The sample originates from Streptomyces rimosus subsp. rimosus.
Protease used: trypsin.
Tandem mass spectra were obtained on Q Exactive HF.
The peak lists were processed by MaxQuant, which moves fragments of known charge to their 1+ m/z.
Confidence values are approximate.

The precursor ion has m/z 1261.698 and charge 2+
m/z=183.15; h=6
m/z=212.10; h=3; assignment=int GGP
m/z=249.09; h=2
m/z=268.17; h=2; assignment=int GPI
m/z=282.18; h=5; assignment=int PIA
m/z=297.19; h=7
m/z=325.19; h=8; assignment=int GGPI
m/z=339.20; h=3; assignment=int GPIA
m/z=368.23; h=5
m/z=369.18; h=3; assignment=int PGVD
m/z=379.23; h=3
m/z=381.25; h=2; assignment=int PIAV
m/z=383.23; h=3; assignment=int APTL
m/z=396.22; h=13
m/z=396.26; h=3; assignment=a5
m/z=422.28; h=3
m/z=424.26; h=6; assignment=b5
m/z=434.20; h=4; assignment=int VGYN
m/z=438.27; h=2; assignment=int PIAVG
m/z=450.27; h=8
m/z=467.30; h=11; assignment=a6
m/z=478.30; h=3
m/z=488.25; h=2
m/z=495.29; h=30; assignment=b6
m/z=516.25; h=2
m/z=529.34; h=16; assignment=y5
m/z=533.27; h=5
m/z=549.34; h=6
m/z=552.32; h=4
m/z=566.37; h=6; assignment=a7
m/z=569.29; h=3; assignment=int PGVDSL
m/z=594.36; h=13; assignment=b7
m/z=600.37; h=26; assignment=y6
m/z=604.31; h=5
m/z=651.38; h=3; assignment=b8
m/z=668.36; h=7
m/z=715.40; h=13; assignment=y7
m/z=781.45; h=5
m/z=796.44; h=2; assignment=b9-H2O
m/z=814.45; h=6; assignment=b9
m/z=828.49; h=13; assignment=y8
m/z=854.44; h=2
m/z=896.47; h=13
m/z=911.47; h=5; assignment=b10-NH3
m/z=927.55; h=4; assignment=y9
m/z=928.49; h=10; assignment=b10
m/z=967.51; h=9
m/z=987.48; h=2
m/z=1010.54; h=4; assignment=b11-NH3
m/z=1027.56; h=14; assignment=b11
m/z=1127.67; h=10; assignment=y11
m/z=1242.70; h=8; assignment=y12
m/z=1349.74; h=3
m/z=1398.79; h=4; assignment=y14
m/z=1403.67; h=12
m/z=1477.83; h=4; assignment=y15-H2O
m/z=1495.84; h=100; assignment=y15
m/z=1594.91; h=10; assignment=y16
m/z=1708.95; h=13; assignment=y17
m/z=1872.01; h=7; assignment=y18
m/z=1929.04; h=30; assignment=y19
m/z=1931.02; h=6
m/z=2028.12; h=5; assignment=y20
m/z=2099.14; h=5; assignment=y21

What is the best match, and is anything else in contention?
VGGPIAVGYNVPGVDSLVLDAPTLAK [99%]

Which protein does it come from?
Phosphate-binding protein (pstS1, A0ABY3Z5U7), residues 136 to 161.

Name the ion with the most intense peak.
That peak, m/z 1495.84, is y15: the last 15 residues (PGVDSLVLDAPTLAK), charge 1+.

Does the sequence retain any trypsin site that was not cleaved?
The peptide contains none.